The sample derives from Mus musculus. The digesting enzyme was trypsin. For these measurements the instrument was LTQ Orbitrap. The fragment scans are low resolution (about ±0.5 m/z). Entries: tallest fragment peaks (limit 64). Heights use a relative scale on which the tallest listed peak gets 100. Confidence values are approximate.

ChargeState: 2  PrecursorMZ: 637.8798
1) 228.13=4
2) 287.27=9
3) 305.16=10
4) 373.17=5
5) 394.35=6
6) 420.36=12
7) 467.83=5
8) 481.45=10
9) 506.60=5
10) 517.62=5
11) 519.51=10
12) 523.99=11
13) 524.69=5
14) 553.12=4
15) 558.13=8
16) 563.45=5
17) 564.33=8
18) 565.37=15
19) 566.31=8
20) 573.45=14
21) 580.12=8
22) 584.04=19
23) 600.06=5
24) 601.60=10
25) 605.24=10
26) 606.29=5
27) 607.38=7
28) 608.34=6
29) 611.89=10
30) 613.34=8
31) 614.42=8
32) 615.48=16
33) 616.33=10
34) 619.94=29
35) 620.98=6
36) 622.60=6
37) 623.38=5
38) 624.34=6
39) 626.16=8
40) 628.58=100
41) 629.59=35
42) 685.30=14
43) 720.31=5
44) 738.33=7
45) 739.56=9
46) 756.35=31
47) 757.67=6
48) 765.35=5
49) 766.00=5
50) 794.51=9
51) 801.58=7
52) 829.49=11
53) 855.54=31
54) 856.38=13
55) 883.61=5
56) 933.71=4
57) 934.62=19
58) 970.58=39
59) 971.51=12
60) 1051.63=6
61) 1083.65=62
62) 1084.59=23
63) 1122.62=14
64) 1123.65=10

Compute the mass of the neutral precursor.
Neutral mass = 2 × (m/z − 1.00728) = 1273.745 Da.

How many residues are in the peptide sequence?
12 amino acid residues.

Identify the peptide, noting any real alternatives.
  GK[Label:13C(6)]LDVQFSGLAK[Label:13C(6)], 99%

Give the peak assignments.
y(6) (628.58); y(10) (1083.65); y(9) (970.58); y(6) 13C (629.59); y(7) (756.35); y(8) (855.54); y(10) 13C (1084.59); b(11) (1122.62); y(8) 13C (856.38); y(9) 13C (971.51); b(4) (420.36); y(5) (481.45); b(5) (519.51); b(3) (305.16); b(11) 13C (1123.65); b(7) (794.51); b(3)-H2O (287.27); y(7)-H2O (738.33); y(4) (394.35); b(10) (1051.63)

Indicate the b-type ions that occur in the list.
b3, b4, b5, b7, b10 and b11.

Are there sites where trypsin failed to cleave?
None.

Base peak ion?
mz=628.58; ion=y(6); description=the last 6 residues (FSGLAK), charge 1+